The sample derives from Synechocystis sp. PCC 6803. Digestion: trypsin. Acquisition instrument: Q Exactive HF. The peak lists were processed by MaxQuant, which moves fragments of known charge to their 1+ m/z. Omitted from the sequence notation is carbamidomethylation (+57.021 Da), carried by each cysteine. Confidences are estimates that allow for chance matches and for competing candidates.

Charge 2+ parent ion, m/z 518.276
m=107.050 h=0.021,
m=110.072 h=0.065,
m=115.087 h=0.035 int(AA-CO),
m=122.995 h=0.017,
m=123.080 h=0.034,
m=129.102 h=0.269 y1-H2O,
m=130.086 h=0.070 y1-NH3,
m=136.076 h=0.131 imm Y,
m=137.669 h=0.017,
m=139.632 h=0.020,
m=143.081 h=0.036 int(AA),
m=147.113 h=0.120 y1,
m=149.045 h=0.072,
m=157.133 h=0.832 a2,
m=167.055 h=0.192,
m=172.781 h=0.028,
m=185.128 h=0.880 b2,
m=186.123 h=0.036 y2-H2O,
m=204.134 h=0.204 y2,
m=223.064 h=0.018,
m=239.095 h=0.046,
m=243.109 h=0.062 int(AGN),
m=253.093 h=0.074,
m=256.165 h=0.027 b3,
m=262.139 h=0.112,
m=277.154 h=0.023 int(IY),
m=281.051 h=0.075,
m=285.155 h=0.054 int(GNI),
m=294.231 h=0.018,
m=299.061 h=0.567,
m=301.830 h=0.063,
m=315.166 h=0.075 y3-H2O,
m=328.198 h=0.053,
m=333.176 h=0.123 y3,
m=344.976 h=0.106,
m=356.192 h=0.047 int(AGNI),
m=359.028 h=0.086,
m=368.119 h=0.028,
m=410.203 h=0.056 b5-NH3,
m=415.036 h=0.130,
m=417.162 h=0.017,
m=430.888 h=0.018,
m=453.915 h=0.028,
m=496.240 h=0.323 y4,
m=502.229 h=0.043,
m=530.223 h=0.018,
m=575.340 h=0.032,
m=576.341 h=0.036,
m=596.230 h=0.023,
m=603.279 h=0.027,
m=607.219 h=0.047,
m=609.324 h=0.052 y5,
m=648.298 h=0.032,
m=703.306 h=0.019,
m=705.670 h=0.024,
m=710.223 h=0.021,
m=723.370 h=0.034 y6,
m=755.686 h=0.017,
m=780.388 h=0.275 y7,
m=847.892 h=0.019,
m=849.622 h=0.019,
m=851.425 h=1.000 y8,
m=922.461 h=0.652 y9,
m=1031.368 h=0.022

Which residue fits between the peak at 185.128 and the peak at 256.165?
Difference 71.037, in line with alanine (A) (residue mass 71.037).

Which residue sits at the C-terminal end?
That is lysine (K).

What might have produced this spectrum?
IAAGNIYEGK
Match probability: 99%
Competing matches: -